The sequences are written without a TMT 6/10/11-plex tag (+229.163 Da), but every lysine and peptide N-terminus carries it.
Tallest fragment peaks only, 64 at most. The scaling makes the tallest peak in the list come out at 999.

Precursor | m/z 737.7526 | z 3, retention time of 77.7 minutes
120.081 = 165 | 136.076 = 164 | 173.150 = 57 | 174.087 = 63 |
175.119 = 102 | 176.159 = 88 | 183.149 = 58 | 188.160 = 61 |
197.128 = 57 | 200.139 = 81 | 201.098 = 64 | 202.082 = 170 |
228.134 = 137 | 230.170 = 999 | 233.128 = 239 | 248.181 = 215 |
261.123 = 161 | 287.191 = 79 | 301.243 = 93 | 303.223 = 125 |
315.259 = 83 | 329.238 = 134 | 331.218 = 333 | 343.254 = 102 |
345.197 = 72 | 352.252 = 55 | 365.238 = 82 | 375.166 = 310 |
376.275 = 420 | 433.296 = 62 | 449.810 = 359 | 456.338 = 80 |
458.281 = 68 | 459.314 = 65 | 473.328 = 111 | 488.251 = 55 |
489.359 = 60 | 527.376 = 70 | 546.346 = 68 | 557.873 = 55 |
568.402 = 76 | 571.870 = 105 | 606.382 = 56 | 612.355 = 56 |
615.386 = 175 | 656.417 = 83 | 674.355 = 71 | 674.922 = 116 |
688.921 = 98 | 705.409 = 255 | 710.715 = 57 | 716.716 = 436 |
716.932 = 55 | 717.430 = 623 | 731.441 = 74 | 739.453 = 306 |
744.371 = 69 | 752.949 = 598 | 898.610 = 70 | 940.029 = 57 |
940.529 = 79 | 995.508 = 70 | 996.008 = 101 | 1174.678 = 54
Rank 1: TPLKPFSFGAPYNLNS
Confidence in the match: 0.90
Molecular formula: C99[13C]8H161N21[15N]2O27
Monoisotopic mass: 2210.2141 Da
Mass error: +9.9 ppm
Matched intensity: 48%
Backbone bonds with an ion: 8 of 15
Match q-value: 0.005
Source protein: Hemocyanin type 1 (A0A7R6RYX0)
Position in protein: 1930-1945
Measured neutral mass: 2210.236 Da
Order not shown by the fragments: P2-K4, P5-F6, P11-N13, L14-S16
What each peak is: {"imm(F)": 120.08, "imm(Y)": 136.08, "y2-H2O": 202.08, "cleaved tag": 230.17, "a1": 303.22, "b1": 331.22, "internal-PYN": 375.17, "b4²⁺": 449.81, "internal-PYNL": 488.25, "internal-PLK": 568.40, "b6²⁺": 571.87, "b7-H2O²⁺": 606.38, "b7²⁺": 615.39, "b8²⁺": 688.92, "b9²⁺": 717.43, "b10²⁺": 752.95, "b4": 898.61, "b13²⁺": 940.03, "b13²⁺+i": 940.53}

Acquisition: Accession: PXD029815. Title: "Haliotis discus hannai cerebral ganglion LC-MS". Derived from Haliotis discus hannai. Sample conditions: run type: fraction series; material: cerebral ganglion; time of day: 00:00 (group D) and 12:00 (group L) mixed in TMT set. Digestion was done with trypsin. Spectra from LTQ FT, fragmentation method HCD.